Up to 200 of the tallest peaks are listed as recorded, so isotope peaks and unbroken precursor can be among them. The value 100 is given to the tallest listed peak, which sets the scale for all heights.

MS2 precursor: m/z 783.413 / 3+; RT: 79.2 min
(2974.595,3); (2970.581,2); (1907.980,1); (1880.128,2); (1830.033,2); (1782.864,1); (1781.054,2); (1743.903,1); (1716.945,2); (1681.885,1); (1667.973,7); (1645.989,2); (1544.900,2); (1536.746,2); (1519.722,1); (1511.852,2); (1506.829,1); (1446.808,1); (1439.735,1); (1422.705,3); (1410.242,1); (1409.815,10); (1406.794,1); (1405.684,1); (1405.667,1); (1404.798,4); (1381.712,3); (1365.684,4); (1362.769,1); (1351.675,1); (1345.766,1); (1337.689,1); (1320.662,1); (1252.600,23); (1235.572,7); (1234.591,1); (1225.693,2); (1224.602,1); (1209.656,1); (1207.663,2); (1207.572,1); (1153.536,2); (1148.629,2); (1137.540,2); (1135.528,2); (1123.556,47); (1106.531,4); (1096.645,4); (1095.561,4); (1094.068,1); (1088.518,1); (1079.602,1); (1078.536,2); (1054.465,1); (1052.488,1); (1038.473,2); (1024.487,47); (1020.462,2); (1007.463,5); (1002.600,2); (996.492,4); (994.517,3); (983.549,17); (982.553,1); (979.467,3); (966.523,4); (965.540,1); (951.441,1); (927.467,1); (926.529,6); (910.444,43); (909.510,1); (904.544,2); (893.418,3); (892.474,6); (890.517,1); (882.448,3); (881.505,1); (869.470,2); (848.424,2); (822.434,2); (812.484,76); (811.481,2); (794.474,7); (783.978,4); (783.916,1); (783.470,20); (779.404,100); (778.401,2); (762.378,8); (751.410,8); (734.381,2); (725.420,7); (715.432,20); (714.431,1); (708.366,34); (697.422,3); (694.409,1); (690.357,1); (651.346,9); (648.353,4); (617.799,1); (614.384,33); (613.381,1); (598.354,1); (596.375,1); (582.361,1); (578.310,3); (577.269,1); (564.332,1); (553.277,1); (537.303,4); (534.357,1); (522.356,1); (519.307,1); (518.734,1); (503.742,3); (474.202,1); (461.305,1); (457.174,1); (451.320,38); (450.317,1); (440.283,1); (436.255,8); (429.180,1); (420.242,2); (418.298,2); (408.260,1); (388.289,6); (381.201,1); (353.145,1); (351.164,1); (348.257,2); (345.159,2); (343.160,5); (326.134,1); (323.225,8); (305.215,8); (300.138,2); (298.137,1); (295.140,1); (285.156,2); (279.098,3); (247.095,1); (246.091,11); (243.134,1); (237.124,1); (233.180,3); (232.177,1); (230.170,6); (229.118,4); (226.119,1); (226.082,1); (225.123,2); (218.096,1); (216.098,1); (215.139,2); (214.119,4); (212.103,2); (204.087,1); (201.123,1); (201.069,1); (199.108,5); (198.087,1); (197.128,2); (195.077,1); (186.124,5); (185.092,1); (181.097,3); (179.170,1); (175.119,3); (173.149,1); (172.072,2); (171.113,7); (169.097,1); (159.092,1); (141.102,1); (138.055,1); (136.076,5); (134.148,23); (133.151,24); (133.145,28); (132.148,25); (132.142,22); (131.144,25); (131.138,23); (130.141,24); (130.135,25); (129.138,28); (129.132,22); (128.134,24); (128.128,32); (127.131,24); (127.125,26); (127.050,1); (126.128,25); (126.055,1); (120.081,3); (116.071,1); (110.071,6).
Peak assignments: 451.320 -> y(1)+, 614.384 -> y(2)+, 715.432 -> y(3)+, 812.484 -> y(4)+, 926.529 -> y(5)+, 983.549 -> y(6)+, 436.255 -> b(1)+, 537.303 -> b(2)+, 651.346 -> b(3)+, 708.366 -> b(4)+, 779.404 -> b(5)+, 910.444 -> b(6)+, 1024.487 -> b(7)+, 1123.556 -> b(8)+, 1252.600 -> b(9)+, 1365.684 -> b(10)+, 1422.705 -> b(11)+, 1536.746 -> b(12)+, 596.375 -> y(2)-H2O+, 697.422 -> y(3)-H2O+, 794.474 -> y(4)-H2O+, 965.540 -> y(6)-H2O+, 966.523 -> y(6)-NH3+, 1079.602 -> y(7)-NH3+, 1207.663 -> y(8)-H2O+, 690.357 -> b(4)-H2O+, 762.378 -> b(5)-NH3+, 893.418 -> b(6)-NH3+, 1007.463 -> b(7)-NH3+, 1106.531 -> b(8)-NH3+, 1234.591 -> b(9)-H2O+, 1235.572 -> b(9)-NH3+, 1405.684 -> b(11)-NH3+, 1519.722 -> b(12)-NH3+, 408.260 -> a(1)+, 751.410 -> a(5)+, 882.448 -> a(6)+, 996.492 -> a(7)+, 1095.561 -> a(8)+, 1224.602 -> a(9)+, 1337.689 -> a(10)+, 171.113 -> int IG, 172.072 -> int NG, 181.097 -> int PT-H2O, 186.124 -> int NV-CO, 198.087 -> int TN-H2O, 199.108 -> int PT, 201.123 -> int VE-CO, 212.103 -> int NP, 214.119 -> int NV, 215.139 -> int EI-CO, 216.098 -> int TN, 218.096 -> int MN-CO, 225.123 -> int EI-H2O, 229.118 -> int VE, 243.134 -> int EI, 246.091 -> int MN, 285.156 -> int IGN, 343.160 -> int NVE, 345.159 -> int MNV, 474.202 -> int MNVE, 136.076 -> immonium Y, 305.215 -> whole tag, 126.128 -> reporter ion, 127.125 -> reporter ion, 127.131 -> reporter ion, 128.128 -> reporter ion, 128.134 -> reporter ion, 129.132 -> reporter ion, 129.138 -> reporter ion, 130.135 -> reporter ion, 130.141 -> reporter ion, 131.138 -> reporter ion, 131.144 -> reporter ion, 132.142 -> reporter ion, 132.148 -> reporter ion, 133.145 -> reporter ion, 133.151 -> reporter ion, 134.148 -> reporter ion, 247.095 -> int MN M+1
Proposed sequence: (tmtpro)-MTNGAMNVEIGNPTYK(tmtpro) - 99%
Formula: C89[13C]14H168N22[15N]4O31S2
Calculated monoisotopic mass: 2347.2161 Da
Matched intensity: 81%
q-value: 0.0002
Protein match: Prolow-density lipoprotein receptor-related protein 1 (Lrp1, G3V928)
Species: Rattus norvegicus
Stretches of unproven order: none

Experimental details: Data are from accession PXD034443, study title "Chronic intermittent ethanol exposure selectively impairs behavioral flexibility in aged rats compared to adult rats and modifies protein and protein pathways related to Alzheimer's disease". This one is from Rattus norvegicus. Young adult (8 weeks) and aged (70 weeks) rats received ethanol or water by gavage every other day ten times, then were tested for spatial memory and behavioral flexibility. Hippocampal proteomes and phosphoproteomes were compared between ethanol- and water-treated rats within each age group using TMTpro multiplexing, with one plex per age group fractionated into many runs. Proteins were proteolysed with trypsin. Tandem mass spectra were obtained on Q Exactive HF.